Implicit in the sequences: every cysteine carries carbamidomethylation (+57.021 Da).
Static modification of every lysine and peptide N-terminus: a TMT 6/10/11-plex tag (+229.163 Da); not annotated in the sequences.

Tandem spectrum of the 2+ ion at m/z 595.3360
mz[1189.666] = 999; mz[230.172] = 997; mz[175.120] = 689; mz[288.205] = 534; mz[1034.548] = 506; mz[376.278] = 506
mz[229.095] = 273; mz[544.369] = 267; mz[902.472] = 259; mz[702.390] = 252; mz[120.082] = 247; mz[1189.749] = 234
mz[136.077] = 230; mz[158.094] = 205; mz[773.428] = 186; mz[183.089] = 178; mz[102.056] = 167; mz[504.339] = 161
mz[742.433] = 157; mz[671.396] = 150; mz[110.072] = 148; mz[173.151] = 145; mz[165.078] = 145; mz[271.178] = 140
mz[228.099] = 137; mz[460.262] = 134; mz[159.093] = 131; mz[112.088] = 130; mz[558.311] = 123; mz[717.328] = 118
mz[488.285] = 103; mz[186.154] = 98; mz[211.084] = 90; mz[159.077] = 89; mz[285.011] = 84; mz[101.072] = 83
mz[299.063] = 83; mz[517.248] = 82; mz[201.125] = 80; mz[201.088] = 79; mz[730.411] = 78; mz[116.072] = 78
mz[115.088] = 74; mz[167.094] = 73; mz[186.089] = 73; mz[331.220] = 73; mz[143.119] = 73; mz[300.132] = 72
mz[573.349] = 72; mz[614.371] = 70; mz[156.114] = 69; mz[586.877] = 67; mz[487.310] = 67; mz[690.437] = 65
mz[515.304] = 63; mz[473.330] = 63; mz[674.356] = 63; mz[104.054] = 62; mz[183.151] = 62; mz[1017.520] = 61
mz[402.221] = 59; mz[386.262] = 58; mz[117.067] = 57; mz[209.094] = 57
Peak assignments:
p+: 1189.666
tag ion: 230.172
y1+: 175.120
y2+: 288.205
b6+: 902.472
b4+: 702.390
y1-NH3+: 158.094
b5+: 773.428
immonium E: 102.056
y2-NH3+: 271.178
b2+: 460.262
immonium R-NH3: 112.088
y4+: 488.285
y6+: 730.411
b1+: 331.220
b3+: 573.349
Possible peptides:
  TELEAELR (0.99)
PTMs: only the fixed ones | Formula: C48[13C]4H89N12[15N]O18 | Mass error: +1.8 ppm | Protein match: Periplasmic chaperone PpiD (H16_A1499, Q0KBJ0) | Residues whose order the peaks leave open: none

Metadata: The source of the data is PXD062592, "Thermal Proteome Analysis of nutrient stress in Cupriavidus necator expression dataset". This sample is of Cupriavidus necator H16 origin. The sample: strain: H16; material: cells. The digestion used trypsin. The measurements were made on Q Exactive. The peak lists were processed by MaxQuant, which moves fragments of known charge to their 1+ m/z.